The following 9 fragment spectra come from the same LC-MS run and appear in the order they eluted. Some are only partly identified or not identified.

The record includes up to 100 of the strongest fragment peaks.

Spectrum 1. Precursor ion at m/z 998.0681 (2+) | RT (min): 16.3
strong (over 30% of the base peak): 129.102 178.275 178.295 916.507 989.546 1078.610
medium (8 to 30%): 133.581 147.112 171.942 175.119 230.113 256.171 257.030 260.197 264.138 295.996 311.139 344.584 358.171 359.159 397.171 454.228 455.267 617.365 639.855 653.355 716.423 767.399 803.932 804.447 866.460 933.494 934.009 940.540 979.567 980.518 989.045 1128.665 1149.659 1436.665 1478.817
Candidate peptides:
* KKMQHNVLVAEVTQQLK at M+1, probability 99%
Cleavages seen: 12 of 16
Residues the ladder does not order: K1-H5
Annotated peaks:
147.112,y1
260.197,y2
617.365,y5
716.423,y6
916.507,y8
1128.665,y10
653.355,b5
767.399,b6
866.460,b7
979.567,b8
1078.610,b9
1149.659,b10
639.855,b11(2+)
1478.817,b13
803.932,b14(2+)
129.102,y1-H2O
989.045,parent-NH3(2+)
358.171,int(TQQ)
989.546,parent-NH3(2+) iso1

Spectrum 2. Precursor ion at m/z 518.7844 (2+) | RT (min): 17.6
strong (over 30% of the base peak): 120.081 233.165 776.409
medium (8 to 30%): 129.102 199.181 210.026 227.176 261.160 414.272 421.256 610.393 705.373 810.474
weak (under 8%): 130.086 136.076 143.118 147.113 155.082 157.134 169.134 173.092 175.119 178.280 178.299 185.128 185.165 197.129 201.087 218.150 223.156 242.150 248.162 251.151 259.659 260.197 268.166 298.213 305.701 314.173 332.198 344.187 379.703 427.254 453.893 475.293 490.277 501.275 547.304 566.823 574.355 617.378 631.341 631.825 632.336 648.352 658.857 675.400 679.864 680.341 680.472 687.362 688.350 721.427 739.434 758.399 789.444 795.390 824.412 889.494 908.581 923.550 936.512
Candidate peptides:
* FIAGTGCLVR, probability 99%
Cleavages seen: 7 of 9
Residues the ladder does not order: C7-V9
Annotated peaks:
175.119,y1
490.277,y4
547.304,y5
648.352,y6
705.373,y7
776.409,y8
889.494,y9
261.160,b2
332.198,b3
687.362,y7-H2O
688.350,y7-NH3
344.187,y7-H2O(2+)
758.399,y8-H2O
379.703,y8-H2O(2+)
233.165,a2
157.134,int(IA-CO)
185.128,int(IA)
242.150,int(IAG)
120.081,immonium F

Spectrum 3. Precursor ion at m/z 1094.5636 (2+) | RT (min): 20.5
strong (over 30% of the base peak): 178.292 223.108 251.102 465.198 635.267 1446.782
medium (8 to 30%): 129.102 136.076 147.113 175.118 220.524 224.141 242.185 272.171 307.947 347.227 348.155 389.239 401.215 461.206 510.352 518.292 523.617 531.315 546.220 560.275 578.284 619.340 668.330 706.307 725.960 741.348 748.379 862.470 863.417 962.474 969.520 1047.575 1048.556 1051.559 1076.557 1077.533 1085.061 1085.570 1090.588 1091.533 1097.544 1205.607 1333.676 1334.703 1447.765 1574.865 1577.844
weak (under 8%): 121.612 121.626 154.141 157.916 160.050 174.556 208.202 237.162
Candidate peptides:
* SYVDLYLKDKVDETGNSLK at M+1, probability 99%
Cleavages seen: 14 of 18
Residues the ladder does not order: S1-Y2, V3-D4, G15-N16, S17-L18
Annotated peaks:
147.113,y1
347.227,y3
518.292,y5
619.340,y6
748.379,y7
863.417,y8
962.474,y9
1090.588,y10
1205.607,y11
1333.676,y12
1446.782,y13
251.102,b2
465.198,b4
578.284,b5
741.348,b6
1097.544,b9
129.102,y1-H2O
242.185,y2-H2O
560.275,b5-H2O
223.108,a2
1085.061,parent-H2O(2+)
1085.570,parent-NH3(2+)
136.076,immonium Y

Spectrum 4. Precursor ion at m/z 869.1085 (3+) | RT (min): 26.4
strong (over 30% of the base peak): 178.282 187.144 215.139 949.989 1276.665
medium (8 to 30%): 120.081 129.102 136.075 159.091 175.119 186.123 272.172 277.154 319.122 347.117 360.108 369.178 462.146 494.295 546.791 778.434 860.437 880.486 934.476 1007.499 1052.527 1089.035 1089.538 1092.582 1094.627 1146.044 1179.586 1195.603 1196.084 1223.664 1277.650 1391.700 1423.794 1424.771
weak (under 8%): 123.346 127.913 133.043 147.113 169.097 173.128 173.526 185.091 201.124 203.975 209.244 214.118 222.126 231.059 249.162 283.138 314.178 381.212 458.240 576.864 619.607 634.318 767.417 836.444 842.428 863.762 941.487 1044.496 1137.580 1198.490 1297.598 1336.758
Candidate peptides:
* TLVNYDPMDEIQIAEINSQVRR at M+1, probability 90%
Cleavages seen: 7 of 21
Residues the ladder does not order: T1-L2, P7-D9, E10-R21
Annotated peaks:
175.119,y1
778.434,y13(2+)
949.989,y16(2+)
1007.499,y17(2+)
1089.035,y18(2+)
1146.044,y19(2+)
1195.603,y20(2+)
215.139,b2
941.487,y16-NH3(2+)
187.144,a2
136.075,immonium Y
1089.538,y18(2+) iso1

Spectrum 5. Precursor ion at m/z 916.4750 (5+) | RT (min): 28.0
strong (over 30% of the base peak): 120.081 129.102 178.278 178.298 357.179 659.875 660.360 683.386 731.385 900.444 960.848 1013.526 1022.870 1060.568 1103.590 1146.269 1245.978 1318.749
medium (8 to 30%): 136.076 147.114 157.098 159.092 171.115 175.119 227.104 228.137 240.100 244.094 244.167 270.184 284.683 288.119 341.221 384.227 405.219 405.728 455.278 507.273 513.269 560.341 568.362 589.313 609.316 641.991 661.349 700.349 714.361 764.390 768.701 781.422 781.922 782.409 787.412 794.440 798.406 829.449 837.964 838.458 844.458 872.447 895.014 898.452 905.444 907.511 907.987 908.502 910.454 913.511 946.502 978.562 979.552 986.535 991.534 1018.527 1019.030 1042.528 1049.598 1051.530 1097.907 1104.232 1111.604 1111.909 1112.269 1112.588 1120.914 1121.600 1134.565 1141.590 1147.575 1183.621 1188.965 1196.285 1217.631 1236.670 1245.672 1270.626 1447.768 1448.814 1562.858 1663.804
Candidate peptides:
* RAQVLDC[Carbamidomethyl]GLQEQLWPHMESLRPRPSVYIPEFIAANQTAR at M+1, probability 90%
Cleavages seen: 18 of 38
Residues the ladder does not order: R1-V4, P15-I28, P29-E30, N35-A38
Annotated peaks:
175.119,y1
589.313,y5
660.360,y6
731.385,y7
844.458,y8
991.534,y9
1217.631,y11
609.316,y11(2+)
960.848,y25(3+)
1022.870,y26(3+)
1060.568,y27(3+)
1146.269,y29(3+)
1188.965,y30(3+)
1245.672,y32(3+)
455.278,b4
228.137,b4(2+)
568.362,b5
284.683,b5(2+)
683.386,b6
900.444,b8
1013.526,b9
507.273,b9(2+)
1141.590,b10
1270.626,b11
1120.914,b28(3+)
1196.285,b30(3+)
714.361,y7-NH3
872.447,a8
341.221,int(QVL)
120.081,immonium F
136.076,immonium Y
159.092,immonium W

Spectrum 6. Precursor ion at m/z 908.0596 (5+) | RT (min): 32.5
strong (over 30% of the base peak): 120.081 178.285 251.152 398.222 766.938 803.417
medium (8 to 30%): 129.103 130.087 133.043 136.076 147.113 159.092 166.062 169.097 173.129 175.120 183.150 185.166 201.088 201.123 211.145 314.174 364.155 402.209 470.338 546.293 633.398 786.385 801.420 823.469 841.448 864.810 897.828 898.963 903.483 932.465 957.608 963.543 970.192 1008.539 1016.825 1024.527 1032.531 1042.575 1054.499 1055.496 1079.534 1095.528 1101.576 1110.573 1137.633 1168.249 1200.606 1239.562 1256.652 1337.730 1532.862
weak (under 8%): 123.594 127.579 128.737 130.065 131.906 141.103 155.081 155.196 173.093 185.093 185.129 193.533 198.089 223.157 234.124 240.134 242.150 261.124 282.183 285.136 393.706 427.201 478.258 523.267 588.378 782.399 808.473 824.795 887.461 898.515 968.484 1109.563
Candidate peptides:
* IHFPLVTYAPIISAEKAYHEQLSVAEITSSC[Carbamidomethyl]FEPNSQMVK at M+1, probability 90%
Cleavages seen: 13 of 39
Residues the ladder does not order: I1-H2, P4-T7, Y8-A9, P10-L22, S23-V24, A25-E26, I27-S30, P34-M38
Annotated peaks:
147.113,y1
123.594,y2(2+)
803.417,y7
402.209,y7(2+)
932.465,y8
1079.534,y9
1239.562,y10
251.152,b2
398.222,b3
808.473,b7
1042.575,b9
841.448,b22(3+)
903.483,b24(3+)
970.192,b26(3+)
129.103,y1-H2O
130.087,y1-NH3
786.385,y7-NH3
1055.496,y19-NH3(2+)
223.157,a2
282.183,int(API)
314.174,int(AEI)
120.081,immonium F
133.043,immonium C(cam)
136.076,immonium Y

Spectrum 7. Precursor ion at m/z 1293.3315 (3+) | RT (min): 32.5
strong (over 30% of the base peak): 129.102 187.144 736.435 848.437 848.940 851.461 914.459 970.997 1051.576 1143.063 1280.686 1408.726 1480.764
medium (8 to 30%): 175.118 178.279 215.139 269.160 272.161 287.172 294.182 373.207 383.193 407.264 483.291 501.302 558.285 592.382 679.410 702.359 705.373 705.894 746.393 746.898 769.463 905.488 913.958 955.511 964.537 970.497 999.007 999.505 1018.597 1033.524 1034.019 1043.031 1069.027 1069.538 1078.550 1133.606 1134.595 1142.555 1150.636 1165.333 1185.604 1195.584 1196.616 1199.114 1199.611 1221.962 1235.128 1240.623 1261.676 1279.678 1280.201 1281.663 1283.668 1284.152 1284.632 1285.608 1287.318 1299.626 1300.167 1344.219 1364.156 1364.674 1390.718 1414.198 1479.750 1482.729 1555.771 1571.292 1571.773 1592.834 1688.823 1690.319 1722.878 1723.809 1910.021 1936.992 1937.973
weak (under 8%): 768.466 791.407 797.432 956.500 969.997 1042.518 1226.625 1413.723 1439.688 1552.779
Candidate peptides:
* TIGTKPVAHIDQFTADMLGSAELAEEVSLN[Deamidated]GSGKLFK at M+2, probability 90%
Cleavages seen: 25 of 36
Residues the ladder does not order: T1-I2, P6-A8, H9-I10, D11-Q12, F13-D16, A21-E22, G33-K34, F36-K37
Annotated peaks:
294.182,y2
407.264,y3
592.382,y5
679.410,y6
736.435,y7
851.461,y8
964.537,y9
1051.576,y10
1150.636,y11
1279.678,y12
1408.726,y13
1479.750,y14
1592.834,y15
1936.992,y19
215.139,b2
272.161,b3
373.207,b4
501.302,b5
768.466,b8
1018.597,b10
1261.676,b12
848.437,b16(2+)
913.958,b17(2+)
970.497,b18(2+)
999.007,b19(2+)
1042.518,b20(2+)
1142.555,b22(2+)
1199.114,b23(2+)
129.102,y1-H2O
1133.606,y11-NH3
1390.718,y13-H2O
1299.626,y25-NH3(2+)
483.291,b5-H2O
746.393,b14-H2O(2+)
746.898,b14-NH3(2+)
1033.524,b20-H2O(2+)
1034.019,b20-NH3(2+)
1069.027,b21-H2O(2+)
1069.538,b21-NH3(2+)
187.144,a2
269.160,int(GTK-H2O)
287.172,int(GTK)
769.463,b8 iso1
848.940,b16(2+) iso1
914.459,b17(2+) iso1
970.997,b18(2+) iso1
999.505,b19(2+) iso1
1143.063,b22(2+) iso1
1199.611,b23(2+) iso1
1280.686,y12 iso1
1480.764,y14 iso1

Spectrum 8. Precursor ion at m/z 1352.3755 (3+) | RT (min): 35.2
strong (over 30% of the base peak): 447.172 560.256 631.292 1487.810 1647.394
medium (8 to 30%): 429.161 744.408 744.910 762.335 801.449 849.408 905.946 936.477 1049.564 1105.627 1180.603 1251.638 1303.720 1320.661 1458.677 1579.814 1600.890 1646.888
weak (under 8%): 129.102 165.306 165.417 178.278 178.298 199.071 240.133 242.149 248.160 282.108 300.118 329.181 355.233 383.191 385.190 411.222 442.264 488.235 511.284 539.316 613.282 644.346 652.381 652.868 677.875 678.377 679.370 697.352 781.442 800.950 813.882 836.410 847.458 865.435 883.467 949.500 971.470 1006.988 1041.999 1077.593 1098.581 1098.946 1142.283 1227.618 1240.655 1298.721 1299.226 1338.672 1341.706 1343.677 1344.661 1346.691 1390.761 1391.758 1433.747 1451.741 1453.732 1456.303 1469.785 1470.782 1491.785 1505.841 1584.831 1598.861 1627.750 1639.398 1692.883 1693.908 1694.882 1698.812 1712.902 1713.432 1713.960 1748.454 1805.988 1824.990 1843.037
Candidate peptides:
* [Carbamyl]-TSSEIAMPGEVKADPAALMASLQLLPSPTPNLEIKYTK, probability 35%
Annotated peaks:
248.160,y2
411.222,y3
539.316,y4
781.442,y6
1105.627,y9
1303.720,y11
1390.761,y12
1487.810,y13
744.408,y13(2+)
1600.890,y14
800.950,y14(2+)
1713.960,y15
1298.721,y24(2+)
1391.758,y26(2+)
1646.888,y31(2+)
1344.661,b13
1627.750,b16
1698.812,b17
129.102,y1-H2O
1469.785,y13-H2O
1470.782,y13-NH3
1824.990,y16-NH3
1041.999,b21-H2O(2+)
1346.691,parent-NH3(3+)
240.133,int(PAA)
329.181,int(SLQ)
355.233,int(LQL)
383.191,int(PGEV)
442.264,int(SLQL)
511.284,int(PGEVK)
744.910,y13(2+) iso1
801.449,y14(2+) iso1
1299.226,y24(2+) iso1
1647.394,y31(2+) iso1

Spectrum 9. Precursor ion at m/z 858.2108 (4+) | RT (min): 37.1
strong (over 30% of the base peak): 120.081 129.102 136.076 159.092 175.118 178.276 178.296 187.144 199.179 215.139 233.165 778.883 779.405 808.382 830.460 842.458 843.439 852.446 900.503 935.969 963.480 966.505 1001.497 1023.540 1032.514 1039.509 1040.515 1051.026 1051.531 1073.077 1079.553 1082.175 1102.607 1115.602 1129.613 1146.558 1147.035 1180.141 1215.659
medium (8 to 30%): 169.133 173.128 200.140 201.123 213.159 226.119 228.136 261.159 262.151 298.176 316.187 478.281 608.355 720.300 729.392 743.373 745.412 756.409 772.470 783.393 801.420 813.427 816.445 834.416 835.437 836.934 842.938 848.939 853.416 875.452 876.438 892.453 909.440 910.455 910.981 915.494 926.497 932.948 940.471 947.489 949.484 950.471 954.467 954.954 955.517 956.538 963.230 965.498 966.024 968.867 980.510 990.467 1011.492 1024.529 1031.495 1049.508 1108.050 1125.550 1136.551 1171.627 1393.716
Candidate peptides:
* FLPVKTTSDLLLVMSNLYSLNAGSLTMSEKR at M+1, probability 90%
Cleavages seen: 14 of 30
Residues the ladder does not order: F1-L2, V4-S8, D9-L10, S19-N21, A22-K30
Annotated peaks:
175.118,y1
1079.553,y10
1393.716,y13
778.883,y14(2+)
835.437,y15(2+)
892.453,y16(2+)
935.969,y17(2+)
1001.497,y18(2+)
1051.026,y19(2+)
852.446,y23(3+)
1024.529,y28(3+)
261.159,b2
1102.607,b10
608.355,b11(2+)
233.165,a2
120.081,immonium F
136.076,immonium Y
1051.531,y19(2+) iso1

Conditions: This one is from Mus musculus. Sample conditions: material: chromatoid body from testis; genotype: control (Smg6 floxed, Ngn3-Cre negative); extract: DDX4 immunoprecipitation (chromatoid body isolation). The digesting enzyme was trypsin. These are HCD spectra acquired on LTQ Orbitrap Elite.